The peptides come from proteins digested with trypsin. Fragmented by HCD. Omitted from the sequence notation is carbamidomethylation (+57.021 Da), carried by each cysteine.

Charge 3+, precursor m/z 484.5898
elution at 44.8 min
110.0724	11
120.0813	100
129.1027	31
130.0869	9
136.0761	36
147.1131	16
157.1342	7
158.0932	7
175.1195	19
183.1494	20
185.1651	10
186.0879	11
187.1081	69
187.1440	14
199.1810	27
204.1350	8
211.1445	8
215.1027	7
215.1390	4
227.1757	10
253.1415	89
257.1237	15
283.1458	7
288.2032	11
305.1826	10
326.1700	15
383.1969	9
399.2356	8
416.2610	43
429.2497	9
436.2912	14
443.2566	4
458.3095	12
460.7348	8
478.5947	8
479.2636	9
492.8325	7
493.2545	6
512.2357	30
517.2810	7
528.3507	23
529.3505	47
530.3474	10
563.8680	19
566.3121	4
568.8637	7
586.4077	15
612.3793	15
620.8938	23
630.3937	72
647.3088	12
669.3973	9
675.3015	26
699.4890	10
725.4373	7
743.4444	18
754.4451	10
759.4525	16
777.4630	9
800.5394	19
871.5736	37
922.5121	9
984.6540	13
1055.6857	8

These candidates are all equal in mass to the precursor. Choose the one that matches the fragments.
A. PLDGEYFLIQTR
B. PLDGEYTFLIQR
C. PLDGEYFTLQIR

PLDGEYFTLQIR, listed as C.

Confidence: high
Matched peaks:
120.0813	immonium F
136.0761	immonium Y
158.0932	y1-NH3
175.1195	y1
183.1494	a2
187.1440	internal TL-CO
211.1445	b2
215.1390	internal TL
288.2032	y2
326.1700	b3
383.1969	b4
399.2356	y3-NH3
416.2610	y3
512.2357	b5
529.3505	y4
612.3793	y5-H2O
630.3937	y5
647.3088	a6
675.3015	b6
759.4525	y6-H2O
777.4630	y6
922.5121	y7-H2O